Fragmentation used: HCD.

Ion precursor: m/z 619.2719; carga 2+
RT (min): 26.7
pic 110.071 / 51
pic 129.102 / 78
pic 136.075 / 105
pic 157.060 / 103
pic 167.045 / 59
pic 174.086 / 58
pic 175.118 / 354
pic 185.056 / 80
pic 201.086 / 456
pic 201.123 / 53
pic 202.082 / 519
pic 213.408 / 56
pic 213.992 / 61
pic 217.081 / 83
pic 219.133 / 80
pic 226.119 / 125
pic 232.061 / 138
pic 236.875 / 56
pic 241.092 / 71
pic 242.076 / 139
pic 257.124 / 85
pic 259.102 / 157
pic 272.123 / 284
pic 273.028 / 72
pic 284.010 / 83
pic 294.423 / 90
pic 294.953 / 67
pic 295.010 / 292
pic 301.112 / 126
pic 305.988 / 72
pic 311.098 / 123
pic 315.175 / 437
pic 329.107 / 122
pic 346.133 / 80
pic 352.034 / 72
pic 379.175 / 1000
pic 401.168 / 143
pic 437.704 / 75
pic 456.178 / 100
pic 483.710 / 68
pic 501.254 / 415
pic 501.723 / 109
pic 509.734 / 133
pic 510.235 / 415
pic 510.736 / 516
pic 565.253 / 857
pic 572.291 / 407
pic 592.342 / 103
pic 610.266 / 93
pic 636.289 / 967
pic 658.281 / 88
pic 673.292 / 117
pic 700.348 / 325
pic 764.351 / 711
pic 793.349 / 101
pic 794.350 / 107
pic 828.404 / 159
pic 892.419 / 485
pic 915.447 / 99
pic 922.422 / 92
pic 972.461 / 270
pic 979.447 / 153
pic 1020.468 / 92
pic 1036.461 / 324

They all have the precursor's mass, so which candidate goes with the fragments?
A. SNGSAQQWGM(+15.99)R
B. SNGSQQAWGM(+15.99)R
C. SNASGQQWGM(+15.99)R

B - SNGSQQAWGM(+15.99)R.

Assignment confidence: confident, 99%
Peak labels:
a2	174.086
y1	175.118
b2-NH3	185.056
b2	202.082
b3-H2O	241.092
b3-NH3	242.076
QQ internal	257.124
b3	259.102
y3-CH4SO	315.175
b4-NH3	329.107
b4	346.133
y3	379.175
b5-H2O	456.178
y4-CH4SO	501.254
y9-H2O++	509.734
y4	565.253
y5-CH4SO	572.291
p-H2O++	610.266
y5	636.289
b7	673.292
y6-CH4SO	700.348
y6	764.351
y7-CH4SO	828.404
y7	892.419
y8-CH4SO	915.447
y9-CH4SO	972.461
y8	979.447
y9	1036.461